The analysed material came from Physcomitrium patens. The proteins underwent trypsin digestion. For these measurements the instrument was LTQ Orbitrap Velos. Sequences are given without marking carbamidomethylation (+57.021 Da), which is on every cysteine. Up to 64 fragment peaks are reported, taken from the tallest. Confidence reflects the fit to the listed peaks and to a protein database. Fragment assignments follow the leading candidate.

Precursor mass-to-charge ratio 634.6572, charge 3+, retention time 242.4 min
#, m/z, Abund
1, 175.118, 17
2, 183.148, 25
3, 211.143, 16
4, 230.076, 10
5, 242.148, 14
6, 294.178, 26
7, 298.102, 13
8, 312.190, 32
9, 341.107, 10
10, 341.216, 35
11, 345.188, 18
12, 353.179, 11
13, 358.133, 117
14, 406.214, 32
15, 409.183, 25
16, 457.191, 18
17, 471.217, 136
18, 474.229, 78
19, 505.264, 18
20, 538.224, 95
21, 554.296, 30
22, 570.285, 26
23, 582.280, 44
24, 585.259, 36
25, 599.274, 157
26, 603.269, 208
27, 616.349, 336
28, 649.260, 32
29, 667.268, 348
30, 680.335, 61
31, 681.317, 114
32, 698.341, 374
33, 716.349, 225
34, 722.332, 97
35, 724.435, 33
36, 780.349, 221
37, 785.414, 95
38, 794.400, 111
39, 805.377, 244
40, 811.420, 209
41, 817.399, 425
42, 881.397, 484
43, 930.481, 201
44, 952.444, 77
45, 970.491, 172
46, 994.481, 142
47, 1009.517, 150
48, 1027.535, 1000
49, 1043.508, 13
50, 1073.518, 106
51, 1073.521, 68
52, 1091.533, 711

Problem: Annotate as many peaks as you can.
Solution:
y1 +R: 175.118
y3 +SM(+15.99): 409.183
y4 +E: 538.224
y5 +E: 667.268
y6 +L: 780.349
y7 +T: 881.397
y8 +L: 994.481
y9 +P: 1091.533
b2 +ND: 230.076
b3 +Q: 358.133
b4 +I: 471.217
b5 +Q: 599.274
b6 +V: 698.341
b7 +L: 811.420
y3-CH4SO: 345.188
y4-CH4SO: 474.229
y5-CH4SO: 603.269
y5-H2O: 649.260
y6-CH4SO: 716.349
y7-CH4SO: 817.399
y8-CH4SO: 930.481
y9-CH4SO: 1027.535
y9-H2O: 1073.521
b3-NH3: 341.107
b6-H2O: 680.335
b6-NH3: 681.317
b7-NH3: 794.400
LP-CO internal: 183.148
LP internal: 211.143
QI internal: 242.148
PLT-H2O internal: 294.178
PLT internal: 312.190
IQV internal: 341.216

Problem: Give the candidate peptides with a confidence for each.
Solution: NDQIQVLPLTLEESM(+15.99)R - confident, 99%

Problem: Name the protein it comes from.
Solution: PDZ domain-containing protein (LOC112288494, A0A2K1JW17), residues 478 to 493.

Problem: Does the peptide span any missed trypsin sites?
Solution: Count: 0.

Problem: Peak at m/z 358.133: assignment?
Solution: Ion: b3. m/z: 358.133. Corresponds to the first 3 residues (NDQ), charge 1+.

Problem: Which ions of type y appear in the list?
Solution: y1, y3, y4, y5, y6, y7, y8 and y9.